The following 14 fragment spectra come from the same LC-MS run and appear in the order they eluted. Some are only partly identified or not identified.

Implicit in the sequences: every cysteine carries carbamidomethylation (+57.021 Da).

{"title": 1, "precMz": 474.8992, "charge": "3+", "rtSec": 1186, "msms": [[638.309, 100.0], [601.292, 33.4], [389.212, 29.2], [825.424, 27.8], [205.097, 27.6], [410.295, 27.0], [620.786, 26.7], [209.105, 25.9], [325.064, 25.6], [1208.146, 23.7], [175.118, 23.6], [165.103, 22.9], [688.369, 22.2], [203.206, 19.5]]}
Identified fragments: b2 at 205.097, internal AH at 209.105, y4 at 389.212, y12-17^2+ at 601.292, y13^2+ at 638.309, y7 at 688.369, y8 at 825.424
Interpretation: FGQGAHHALDQGGK (prob. 0.90)
Monoisotopic mass: 1421.6800 Da
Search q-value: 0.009
Stretches of unproven order: Q3-H6, A8-D10, Q11-K14

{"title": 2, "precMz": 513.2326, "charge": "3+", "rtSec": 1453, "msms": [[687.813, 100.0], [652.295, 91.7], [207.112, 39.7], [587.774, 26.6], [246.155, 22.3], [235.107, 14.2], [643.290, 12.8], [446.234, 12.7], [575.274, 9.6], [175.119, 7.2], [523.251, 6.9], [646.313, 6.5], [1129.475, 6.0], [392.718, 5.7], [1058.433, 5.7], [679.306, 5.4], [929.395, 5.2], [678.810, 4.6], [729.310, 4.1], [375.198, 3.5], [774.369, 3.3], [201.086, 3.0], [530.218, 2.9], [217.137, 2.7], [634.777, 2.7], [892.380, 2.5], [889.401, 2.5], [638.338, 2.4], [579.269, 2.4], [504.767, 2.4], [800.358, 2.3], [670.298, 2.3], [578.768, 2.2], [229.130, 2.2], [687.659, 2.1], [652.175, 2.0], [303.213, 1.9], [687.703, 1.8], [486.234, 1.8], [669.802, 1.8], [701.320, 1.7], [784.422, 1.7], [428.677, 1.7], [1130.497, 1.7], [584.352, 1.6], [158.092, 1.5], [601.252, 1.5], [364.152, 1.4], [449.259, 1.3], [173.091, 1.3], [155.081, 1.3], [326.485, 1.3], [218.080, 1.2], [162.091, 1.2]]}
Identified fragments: y1-17 at 158.092, internal AE-28 at 173.091, y1 at 175.119, internal AE at 201.086, a2 at 207.112, y2-17 at 229.130, b2 at 235.107, y2 at 246.155, b3 at 364.152, y3 at 375.198, y4 at 446.234, y9^2+ at 523.251, internal EERD at 530.218, y5 at 575.274, y10-18^2+ at 578.768, y10-18^2+ isotope at 579.269, y10^2+ at 587.774, y11-18^2+ at 643.290, y6 at 646.313, y11^2+ at 652.295, y12-18^2+ at 678.810, y12-17^2+ at 679.306, y12^2+ at 687.813, y7 at 774.369, y8 at 889.401, b7 at 892.380
Interpretation: YAEERDQAEAEAR (prob. 0.99)
Monoisotopic mass: 1536.6805 Da
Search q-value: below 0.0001
Stretches of unproven order: none

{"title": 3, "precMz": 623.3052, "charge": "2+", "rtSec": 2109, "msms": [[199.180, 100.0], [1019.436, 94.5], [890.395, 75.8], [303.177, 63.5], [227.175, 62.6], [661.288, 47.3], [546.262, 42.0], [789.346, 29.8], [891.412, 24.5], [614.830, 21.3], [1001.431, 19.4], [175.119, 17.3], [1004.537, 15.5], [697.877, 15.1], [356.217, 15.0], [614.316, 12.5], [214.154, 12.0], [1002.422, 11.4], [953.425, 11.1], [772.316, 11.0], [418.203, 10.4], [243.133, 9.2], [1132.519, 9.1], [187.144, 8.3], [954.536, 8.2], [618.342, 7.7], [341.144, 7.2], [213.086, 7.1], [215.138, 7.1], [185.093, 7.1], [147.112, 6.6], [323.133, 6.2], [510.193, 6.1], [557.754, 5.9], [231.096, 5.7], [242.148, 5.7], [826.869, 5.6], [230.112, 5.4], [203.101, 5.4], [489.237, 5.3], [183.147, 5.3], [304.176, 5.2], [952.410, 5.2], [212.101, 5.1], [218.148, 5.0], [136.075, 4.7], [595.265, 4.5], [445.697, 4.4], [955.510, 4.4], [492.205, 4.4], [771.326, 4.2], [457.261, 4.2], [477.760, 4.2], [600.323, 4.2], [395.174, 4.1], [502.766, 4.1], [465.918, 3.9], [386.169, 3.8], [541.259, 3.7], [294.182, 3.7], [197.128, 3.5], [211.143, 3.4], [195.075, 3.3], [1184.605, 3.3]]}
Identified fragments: y1 at 175.119, a2 at 199.180, internal ET-28 at 203.101, internal TQ-18 at 212.101, internal ET-18 at 213.086, internal LE-28 at 215.138, b2 at 227.175, internal TQ at 230.112, internal ET at 231.096, internal LE at 243.133, y2 at 303.177, b3 at 356.217, y7-18^2+ at 386.169, y7^2+ at 395.174, y3 at 418.203, y8^2+ at 445.697, b4 at 457.261, y4 at 489.237, y5 at 546.262, y10-18^2+ at 557.754, y6 at 661.288, y7-17 at 772.316, y7 at 789.346, y8 at 890.395, y9-18 at 1001.431, y9 at 1019.436, y10 at 1132.519
Interpretation: LLETQDGADQR (prob. 0.99)
Monoisotopic mass: 1244.5997 Da
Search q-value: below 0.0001
Stretches of unproven order: none

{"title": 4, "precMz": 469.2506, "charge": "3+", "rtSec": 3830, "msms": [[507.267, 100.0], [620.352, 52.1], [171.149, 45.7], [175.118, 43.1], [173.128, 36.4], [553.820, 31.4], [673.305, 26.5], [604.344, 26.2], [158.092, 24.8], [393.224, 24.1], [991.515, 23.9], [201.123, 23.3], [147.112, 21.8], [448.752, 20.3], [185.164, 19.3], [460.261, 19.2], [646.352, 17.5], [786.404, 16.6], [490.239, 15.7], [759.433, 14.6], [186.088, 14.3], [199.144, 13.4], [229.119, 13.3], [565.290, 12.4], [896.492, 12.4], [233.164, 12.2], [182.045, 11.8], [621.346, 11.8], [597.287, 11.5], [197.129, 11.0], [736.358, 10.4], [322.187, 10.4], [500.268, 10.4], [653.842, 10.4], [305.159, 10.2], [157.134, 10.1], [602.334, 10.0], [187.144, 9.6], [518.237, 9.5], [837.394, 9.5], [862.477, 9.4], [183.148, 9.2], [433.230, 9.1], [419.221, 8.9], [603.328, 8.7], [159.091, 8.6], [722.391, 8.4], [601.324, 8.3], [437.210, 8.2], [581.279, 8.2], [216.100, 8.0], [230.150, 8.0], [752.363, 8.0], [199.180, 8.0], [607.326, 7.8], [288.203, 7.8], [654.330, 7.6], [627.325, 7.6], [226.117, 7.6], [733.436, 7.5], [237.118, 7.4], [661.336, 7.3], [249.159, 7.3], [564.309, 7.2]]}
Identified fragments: a2 at 158.092, y1 at 175.118, b2 at 186.088, internal TK at 230.150, y2-17 at 305.159, y2 at 322.187, y3 at 393.224, y4-17 at 490.239, internal KEEI at 500.268, y4 at 507.267, y5-17 at 603.328, y5 at 620.352, y11^2+ at 646.352, y6 at 733.436, b7 at 786.404, y7 at 862.477, y8 at 991.515
Interpretation: NATKEEILNAFR (prob. 0.99)
Monoisotopic mass: 1404.7361 Da
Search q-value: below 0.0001
Stretches of unproven order: T3-K4

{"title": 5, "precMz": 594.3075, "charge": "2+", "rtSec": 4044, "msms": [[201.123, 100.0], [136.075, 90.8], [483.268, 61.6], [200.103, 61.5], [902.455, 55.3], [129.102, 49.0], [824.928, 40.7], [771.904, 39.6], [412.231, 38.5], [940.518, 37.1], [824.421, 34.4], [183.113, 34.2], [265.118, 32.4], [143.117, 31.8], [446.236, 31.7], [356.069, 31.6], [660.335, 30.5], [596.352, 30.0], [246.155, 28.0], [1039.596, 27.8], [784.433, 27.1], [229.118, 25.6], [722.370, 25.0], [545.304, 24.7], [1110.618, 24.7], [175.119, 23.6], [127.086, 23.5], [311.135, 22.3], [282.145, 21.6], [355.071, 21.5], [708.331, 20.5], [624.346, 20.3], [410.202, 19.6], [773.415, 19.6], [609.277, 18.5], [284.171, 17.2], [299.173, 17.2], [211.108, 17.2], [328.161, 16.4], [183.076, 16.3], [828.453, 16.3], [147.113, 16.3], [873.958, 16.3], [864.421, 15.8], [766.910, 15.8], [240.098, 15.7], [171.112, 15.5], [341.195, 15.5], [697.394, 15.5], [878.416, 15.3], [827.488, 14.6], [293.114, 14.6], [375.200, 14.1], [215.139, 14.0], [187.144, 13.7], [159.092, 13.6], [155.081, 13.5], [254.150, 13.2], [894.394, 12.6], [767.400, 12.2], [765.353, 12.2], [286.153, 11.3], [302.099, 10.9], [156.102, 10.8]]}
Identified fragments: immonium W at 159.092, y1 at 175.119, b2 at 286.153, y6 at 773.415, y7 at 902.455
Interpretation: VWEEQLVER (prob. 0.80); else REEEELARR (prob. 0.10)
The fragments do not clearly separate these candidates.
Further peaks fit a co-eluting peptide: EVAQQAVDADVHAVGVSTLAAGHK, charge 4, m/z 594.06; its peaks: y1 at 147.113, b2 at 229.118, y2 at 284.171, y3 at 341.195, y4 at 412.231, y5 at 483.268, y6 at 596.352, y8 at 784.433, y10 at 940.518, y11 at 1039.596

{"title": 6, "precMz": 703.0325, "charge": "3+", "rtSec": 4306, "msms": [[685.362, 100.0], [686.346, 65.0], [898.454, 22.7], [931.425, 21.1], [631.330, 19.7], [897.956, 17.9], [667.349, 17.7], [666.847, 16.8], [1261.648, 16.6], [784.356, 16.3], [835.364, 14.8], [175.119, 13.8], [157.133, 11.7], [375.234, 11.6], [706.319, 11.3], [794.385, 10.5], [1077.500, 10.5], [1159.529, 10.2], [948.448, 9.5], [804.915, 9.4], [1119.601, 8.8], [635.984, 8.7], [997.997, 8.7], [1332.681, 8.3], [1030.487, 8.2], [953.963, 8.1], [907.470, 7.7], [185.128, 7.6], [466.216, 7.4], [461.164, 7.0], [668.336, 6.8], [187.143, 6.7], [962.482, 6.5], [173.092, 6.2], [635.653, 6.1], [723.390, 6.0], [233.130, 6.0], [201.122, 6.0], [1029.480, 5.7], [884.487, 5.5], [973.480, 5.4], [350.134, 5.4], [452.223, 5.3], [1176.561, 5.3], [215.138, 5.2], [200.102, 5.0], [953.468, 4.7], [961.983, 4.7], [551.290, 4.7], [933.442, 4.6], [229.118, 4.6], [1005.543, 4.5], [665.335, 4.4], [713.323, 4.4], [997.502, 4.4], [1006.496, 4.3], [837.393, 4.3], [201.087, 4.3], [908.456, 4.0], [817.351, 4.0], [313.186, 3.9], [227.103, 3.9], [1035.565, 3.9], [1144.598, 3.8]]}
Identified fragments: a2 at 157.133, y1 at 175.119, b2 at 185.128, b3 at 313.186, internal GEY at 350.134, y3 at 452.223, y4 at 551.290, y10^2+ at 631.330, y5 at 665.335, y11^2+ at 666.847, y11^2+ isotope at 667.349, y12^2+ at 723.390, y6 at 794.385, y13^2+ at 804.915, y15^2+ at 897.956, y15^2+ isotope at 898.454, y7 at 907.470, y16-17^2+ at 953.468, y16-17^2+ isotope at 953.963, y16^2+ at 961.983, y16^2+ isotope at 962.482, y17^2+ at 997.502, y17^2+ isotope at 997.997, y8 at 1035.565, y10 at 1261.648, y11 at 1332.681
Interpretation: LAQGEYIAPEKIENVYNR (prob. 0.99)
Monoisotopic mass: 2106.0746 Da
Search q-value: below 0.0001
Stretches of unproven order: G4-E5, P9-E10, Y16-N17

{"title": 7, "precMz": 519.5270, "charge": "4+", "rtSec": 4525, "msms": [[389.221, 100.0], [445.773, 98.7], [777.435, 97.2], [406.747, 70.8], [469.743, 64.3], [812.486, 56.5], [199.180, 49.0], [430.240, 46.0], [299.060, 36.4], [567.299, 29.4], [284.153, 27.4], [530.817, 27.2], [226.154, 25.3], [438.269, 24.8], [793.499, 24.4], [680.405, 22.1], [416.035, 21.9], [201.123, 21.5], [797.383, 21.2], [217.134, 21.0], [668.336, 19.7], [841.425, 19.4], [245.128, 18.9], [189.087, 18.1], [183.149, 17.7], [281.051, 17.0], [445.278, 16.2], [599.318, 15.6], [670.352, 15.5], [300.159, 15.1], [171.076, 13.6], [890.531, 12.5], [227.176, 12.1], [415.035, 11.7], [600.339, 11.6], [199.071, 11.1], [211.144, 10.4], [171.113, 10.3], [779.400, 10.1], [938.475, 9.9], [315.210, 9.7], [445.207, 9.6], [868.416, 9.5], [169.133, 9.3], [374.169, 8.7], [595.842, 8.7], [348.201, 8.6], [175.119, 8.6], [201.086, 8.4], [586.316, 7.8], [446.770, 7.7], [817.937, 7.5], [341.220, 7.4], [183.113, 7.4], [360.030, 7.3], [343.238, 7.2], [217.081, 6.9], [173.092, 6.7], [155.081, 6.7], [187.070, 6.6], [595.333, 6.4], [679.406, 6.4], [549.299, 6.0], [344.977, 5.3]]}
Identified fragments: y1 at 175.119, a2 at 189.087, b2-18 at 199.071, b2 at 217.081, y5^2+ at 284.153, internal PIH at 348.201, internal PFE at 374.169, y7^2+ at 389.221, y4 at 430.240, internal PFEA at 445.207, y10^2+ at 530.817, y5 at 567.299, y11^2+ at 595.333, internal PKPFE at 599.318, b6-18 at 668.336, internal PKPFEA at 670.352, y7 at 777.435, b7-18 at 797.383, b8-18 at 868.416
Interpretation: ESPKPFEAEGILPIHPSAR (prob. 0.90)
Monoisotopic mass: 2074.0847 Da
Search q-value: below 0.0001
Stretches of unproven order: E1-S2, P3-A8, G10-L12, P13-I14, P16-A18

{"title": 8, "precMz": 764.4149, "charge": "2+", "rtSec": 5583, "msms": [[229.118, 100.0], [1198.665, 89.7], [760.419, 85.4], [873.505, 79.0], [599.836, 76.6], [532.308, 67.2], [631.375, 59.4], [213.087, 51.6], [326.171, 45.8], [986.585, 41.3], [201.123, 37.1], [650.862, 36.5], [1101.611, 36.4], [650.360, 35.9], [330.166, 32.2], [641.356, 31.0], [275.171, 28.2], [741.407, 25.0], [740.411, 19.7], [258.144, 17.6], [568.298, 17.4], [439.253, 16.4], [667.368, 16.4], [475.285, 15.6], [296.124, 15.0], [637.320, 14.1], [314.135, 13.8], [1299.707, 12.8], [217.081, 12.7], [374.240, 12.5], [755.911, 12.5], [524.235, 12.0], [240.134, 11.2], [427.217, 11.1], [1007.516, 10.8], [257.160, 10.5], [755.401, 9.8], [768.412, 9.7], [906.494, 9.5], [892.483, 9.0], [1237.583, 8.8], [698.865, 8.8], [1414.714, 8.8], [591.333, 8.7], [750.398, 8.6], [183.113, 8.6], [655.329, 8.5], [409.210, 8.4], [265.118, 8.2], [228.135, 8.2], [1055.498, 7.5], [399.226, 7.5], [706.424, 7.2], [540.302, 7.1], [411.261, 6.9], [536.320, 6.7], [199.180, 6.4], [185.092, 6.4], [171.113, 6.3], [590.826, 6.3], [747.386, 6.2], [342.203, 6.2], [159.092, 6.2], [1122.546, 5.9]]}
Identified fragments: internal PD-28 at 185.092, a2 at 201.123, internal PD at 213.087, internal DT at 217.081, internal VQ at 228.135, b2 at 229.118, y2-18 at 257.160, y2-17 at 258.144, y2 at 275.171, internal DTP-18 at 296.124, internal DTP at 314.135, internal PDL at 326.171, b3 at 330.166, internal DLL at 342.203, y3 at 374.240, a4 at 399.226, b4-18 at 409.210, b4 at 427.217, internal PDLL at 439.253, y4 at 475.285, b5-18 at 524.235, y5 at 532.308, internal PDLLE at 568.298, y11-18^2+ at 590.826, y11-18^2+ isotope at 591.333, y11^2+ at 599.836, y6 at 631.375, b6-18 at 637.320, y12-18^2+ at 641.356, y12^2+ at 650.360, y12^2+ isotope at 650.862, b6 at 655.329, internal PDLLEV at 667.368, y13-18^2+ at 698.865, b7-18 at 750.398, y7 at 760.419, b7 at 768.412, y8 at 873.505, y9 at 986.585, y10 at 1101.611, y11 at 1198.665, y12 at 1299.707
Interpretation: LDTPDLLEVGTVQK (prob. 0.99)
Monoisotopic mass: 1526.8192 Da
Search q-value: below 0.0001
Stretches of unproven order: L1-D2, Q13-K14

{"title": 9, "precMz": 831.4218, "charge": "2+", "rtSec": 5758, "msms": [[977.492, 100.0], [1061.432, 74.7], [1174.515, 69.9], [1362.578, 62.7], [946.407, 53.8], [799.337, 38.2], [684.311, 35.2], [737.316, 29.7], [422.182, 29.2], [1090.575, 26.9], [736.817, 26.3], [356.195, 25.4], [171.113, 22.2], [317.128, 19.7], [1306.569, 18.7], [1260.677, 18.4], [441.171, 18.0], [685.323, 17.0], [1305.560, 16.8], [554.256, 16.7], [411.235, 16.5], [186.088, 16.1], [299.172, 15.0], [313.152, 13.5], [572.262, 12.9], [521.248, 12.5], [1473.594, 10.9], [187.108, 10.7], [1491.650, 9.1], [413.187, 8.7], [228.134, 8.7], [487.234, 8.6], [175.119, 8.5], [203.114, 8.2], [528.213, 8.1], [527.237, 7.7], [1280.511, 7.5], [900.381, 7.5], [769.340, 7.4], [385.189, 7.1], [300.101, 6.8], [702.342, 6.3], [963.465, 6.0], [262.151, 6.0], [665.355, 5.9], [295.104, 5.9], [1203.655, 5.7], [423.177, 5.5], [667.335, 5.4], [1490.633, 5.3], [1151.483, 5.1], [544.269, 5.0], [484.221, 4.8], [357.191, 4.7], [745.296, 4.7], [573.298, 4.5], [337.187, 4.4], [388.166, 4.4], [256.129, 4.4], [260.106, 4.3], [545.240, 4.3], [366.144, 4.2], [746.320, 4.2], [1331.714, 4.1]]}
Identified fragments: y3-17 at 388.166, b6-18 at 441.171, a7 at 544.269, b7-18 at 554.256, b7 at 572.262, internal PSQFL at 573.298, y5 at 665.355, b8-18 at 667.335, internal PSQFLE at 702.342, y8 at 977.492, y9 at 1090.575, y10 at 1203.655, y11 at 1260.677, y12 at 1331.714
Interpretation: EGGSAGLIPSQFLEEK (prob. 0.90)
Monoisotopic mass: 1660.8308 Da
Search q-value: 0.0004
Stretches of unproven order: E1-S4, P9-Q11, F12-K16
Further peaks fit a co-eluting peptide: AVQGMLDFDYVCSR, charge 2, m/z 830.88; its peaks: b2 at 171.113, y1 at 175.119, y2 at 262.151, b3 at 299.172, y3 at 422.182, b5 at 487.234, y4 at 521.248, y5 at 684.311, y6 at 799.337, y7 at 946.407, y8 at 1061.432, y9 at 1174.515, y10 at 1305.560, y11 at 1362.578, y12 at 1490.633

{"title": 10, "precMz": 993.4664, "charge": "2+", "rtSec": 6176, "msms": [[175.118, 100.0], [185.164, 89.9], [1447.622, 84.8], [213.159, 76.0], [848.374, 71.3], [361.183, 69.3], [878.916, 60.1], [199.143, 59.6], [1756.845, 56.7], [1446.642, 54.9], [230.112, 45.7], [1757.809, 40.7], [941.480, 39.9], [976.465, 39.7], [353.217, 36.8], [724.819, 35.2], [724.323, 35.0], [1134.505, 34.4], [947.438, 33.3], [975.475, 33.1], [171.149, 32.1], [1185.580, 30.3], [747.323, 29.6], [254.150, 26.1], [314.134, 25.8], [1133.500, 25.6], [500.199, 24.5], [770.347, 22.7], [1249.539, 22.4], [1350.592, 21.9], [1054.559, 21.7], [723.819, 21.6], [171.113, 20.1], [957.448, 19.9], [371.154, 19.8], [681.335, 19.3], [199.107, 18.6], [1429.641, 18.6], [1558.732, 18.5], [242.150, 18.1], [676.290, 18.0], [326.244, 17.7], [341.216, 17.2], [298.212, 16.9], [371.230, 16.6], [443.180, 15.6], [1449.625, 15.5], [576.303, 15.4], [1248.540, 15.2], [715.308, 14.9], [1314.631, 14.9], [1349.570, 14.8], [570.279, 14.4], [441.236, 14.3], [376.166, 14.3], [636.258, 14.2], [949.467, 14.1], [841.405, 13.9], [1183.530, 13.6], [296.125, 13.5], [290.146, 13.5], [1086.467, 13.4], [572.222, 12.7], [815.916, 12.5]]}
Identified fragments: b2 at 230.112, y5 at 681.335, y14^2+ at 878.916, y7 at 941.480, y8 at 1054.559, y10 at 1314.631, y12 at 1558.732, y14 at 1756.845
Interpretation: TQPTDEEMLFIYSHFK (prob. 0.90)
Monoisotopic mass: 1984.9241 Da
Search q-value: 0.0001
Stretches of unproven order: T1-Q2, P3-T4, D5-E6, E7-M8, F10-I11, Y12-K16
Further peaks fit a co-eluting peptide: VVVPTIEEAEADEFPTDGEVTAQEEDR, charge 3, m/z 992.46; its peaks: y1 at 175.118, b2 at 199.143, y2 at 290.146, b3 at 298.212, y5 at 676.290, y6 at 747.323, y7 at 848.374, y8 at 947.438, y10 at 1133.500, y12 at 1349.570

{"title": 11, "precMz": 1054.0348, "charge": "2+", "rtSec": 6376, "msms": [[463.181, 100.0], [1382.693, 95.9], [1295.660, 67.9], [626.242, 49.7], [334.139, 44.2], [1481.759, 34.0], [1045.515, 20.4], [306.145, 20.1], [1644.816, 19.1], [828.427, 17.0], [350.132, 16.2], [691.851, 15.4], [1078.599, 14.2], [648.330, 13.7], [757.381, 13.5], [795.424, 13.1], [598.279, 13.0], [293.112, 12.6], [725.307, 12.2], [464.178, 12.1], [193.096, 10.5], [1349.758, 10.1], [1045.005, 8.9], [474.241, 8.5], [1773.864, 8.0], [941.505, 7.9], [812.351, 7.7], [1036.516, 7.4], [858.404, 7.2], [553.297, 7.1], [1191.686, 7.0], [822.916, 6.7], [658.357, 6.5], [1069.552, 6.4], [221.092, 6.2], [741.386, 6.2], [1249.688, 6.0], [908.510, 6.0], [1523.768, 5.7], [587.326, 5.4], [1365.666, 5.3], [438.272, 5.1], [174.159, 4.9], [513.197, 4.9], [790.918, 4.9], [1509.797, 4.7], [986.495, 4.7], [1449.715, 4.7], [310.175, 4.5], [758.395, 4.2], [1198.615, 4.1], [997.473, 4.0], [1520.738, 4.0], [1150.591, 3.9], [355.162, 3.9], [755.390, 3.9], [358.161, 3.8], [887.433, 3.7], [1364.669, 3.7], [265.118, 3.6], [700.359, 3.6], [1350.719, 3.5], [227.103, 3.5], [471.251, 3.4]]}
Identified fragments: y4 at 474.241, y5 at 587.326, b6 at 598.279, y6 at 658.357, y14^2+ at 755.390, y15^2+ at 790.918, y7 at 795.424, y8 at 908.510, p-17^2+ at 1045.515, y10 at 1078.599, y11 at 1191.686, y13 at 1349.758, b14 at 1449.715, y14 at 1509.797, b15 at 1520.738
Interpretation: (-17.03)-QTISNACGTIGLIHAIANNR (prob. 0.90)
Monoisotopic mass: 2106.0640 Da
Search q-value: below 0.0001
Stretches of unproven order: Q1-N5, G8-T9, G11-L12, A17-R20

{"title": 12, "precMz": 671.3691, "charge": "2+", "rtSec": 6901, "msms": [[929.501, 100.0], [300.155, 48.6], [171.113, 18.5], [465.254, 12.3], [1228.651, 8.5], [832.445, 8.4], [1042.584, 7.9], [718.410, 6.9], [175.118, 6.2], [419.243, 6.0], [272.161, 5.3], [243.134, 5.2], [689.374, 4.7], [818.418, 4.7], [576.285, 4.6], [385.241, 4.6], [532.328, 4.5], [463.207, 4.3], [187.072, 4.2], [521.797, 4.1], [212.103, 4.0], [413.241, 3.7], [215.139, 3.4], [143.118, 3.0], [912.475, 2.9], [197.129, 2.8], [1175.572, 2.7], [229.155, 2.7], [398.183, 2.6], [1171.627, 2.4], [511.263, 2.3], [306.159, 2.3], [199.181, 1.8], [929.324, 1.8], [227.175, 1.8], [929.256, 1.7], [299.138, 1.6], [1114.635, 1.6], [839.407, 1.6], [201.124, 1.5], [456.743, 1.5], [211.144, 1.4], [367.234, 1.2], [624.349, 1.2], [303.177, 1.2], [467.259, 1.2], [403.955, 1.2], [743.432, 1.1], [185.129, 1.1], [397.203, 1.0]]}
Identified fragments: a2 at 143.118, b2 at 171.113, y1 at 175.118, internal GE at 187.072, internal IL-28 at 199.181, internal LP at 211.144, internal PN at 212.103, internal EL-28 at 215.139, internal IL at 227.175, internal EL at 243.134, a3 at 272.161, b3 at 300.155, y2 at 306.159, a4 at 385.241, internal PNW at 398.183, b4 at 413.241, y3 at 419.243, y7-17^2+ at 456.743, y7^2+ at 465.254, internal LPNW at 511.263, y8^2+ at 521.797, y4 at 532.328, internal PNWIL at 624.349, y5 at 718.410, y6 at 832.445, y7-17 at 912.475, y7 at 929.501, y8 at 1042.584, y9 at 1171.627, y10 at 1228.651
Interpretation: LGELPNWILMR (prob. 0.99)
Monoisotopic mass: 1340.7275 Da
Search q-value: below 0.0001
Stretches of unproven order: none
Further peaks fit a co-eluting peptide: YYGGAEVVDEIELLCQR, charge 3, m/z 671.99; its peaks: y2 at 303.177, y3 at 463.207, y5 at 689.374, y6 at 818.418, y9 at 1175.572

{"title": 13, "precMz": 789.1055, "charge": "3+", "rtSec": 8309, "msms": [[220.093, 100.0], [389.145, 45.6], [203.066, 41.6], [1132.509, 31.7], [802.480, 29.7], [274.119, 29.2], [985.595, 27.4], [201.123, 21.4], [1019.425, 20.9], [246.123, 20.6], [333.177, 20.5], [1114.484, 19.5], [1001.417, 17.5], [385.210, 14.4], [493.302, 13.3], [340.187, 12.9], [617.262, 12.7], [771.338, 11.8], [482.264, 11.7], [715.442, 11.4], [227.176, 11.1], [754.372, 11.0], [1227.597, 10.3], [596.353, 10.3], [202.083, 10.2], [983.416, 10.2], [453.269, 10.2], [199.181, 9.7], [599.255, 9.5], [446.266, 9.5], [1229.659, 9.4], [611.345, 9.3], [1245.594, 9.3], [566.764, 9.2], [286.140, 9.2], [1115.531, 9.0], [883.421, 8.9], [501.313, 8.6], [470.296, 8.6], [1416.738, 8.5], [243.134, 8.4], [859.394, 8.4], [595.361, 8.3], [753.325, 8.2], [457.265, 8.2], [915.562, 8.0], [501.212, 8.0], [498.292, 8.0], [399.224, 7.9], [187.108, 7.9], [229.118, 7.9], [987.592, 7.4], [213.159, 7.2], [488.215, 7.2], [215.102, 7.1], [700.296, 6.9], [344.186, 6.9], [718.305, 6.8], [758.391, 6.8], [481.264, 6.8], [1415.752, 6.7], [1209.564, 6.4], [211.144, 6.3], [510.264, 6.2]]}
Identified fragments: a2 at 187.108, b2 at 215.102, b4 at 385.210, a5 at 470.296, y9^2+ at 493.302, b5 at 498.292, y9 at 985.595, y11 at 1229.659, y12 at 1415.752
Interpretation: VDLGIPLELWDEPSVEVTLLK (prob. 0.90)
Monoisotopic mass: 2364.2828 Da
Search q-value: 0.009
Stretches of unproven order: V1-D2, L3-G4, P6-L9, D11-E12, P13-K21
Further peaks fit a co-eluting peptide: SWDVETATELLLSN, charge 2, m/z 789.39; its peaks: y2 at 220.093, b2 at 274.119, y3 at 333.177, b3 at 389.145, b4 at 488.215, b5 at 617.262, b6 at 718.305, b11 at 1245.594

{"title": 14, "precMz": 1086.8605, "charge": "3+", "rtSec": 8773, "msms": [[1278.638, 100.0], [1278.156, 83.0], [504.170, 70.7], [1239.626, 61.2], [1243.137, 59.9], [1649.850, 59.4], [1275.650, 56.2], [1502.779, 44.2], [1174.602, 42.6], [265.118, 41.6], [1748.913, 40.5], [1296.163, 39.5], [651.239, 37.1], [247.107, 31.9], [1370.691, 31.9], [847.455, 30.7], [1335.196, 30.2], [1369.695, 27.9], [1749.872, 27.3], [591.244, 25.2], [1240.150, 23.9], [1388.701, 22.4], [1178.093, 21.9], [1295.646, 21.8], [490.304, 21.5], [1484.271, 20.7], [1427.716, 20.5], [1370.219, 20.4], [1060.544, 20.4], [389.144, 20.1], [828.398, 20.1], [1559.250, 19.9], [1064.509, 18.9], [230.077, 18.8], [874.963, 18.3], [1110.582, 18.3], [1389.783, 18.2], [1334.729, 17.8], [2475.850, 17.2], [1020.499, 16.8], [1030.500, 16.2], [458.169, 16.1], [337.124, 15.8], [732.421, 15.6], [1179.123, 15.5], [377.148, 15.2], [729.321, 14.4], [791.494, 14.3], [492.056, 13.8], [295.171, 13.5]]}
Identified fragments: a2 at 265.118, b3-18 at 389.144, y4 at 490.304, b4-18 at 504.170, b5-18 at 651.239, y6 at 732.421, y7 at 847.455, y15^2+ at 874.963, y9 at 1060.544, y10 at 1174.602, y11 at 1275.650, y22^2+ at 1295.646, y13 at 1502.779, y14 at 1649.850, y15 at 1748.913
Interpretation: EYNDFLEEVEEIVFNLTNNVDLENTKK (prob. 0.90)
Monoisotopic mass: 3257.5616 Da
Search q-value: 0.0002
Stretches of unproven order: E1-F5, L6-I12, N15-L16, N19-V20, L22-E23, N24-K27

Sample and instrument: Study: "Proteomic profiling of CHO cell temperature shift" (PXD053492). Source species: Cricetulus griseus. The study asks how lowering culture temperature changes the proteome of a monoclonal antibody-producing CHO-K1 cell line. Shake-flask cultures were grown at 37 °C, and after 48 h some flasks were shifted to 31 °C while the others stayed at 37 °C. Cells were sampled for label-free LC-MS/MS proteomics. Sample conditions: strain: CHO-K1 (monoclonal antibody producing); material: cells; medium: SFM-II; treatment: 37 °C (no shift). Protease for the digest: trypsin. Instrument and fragmentation method: Orbitrap Eclipse, HCD.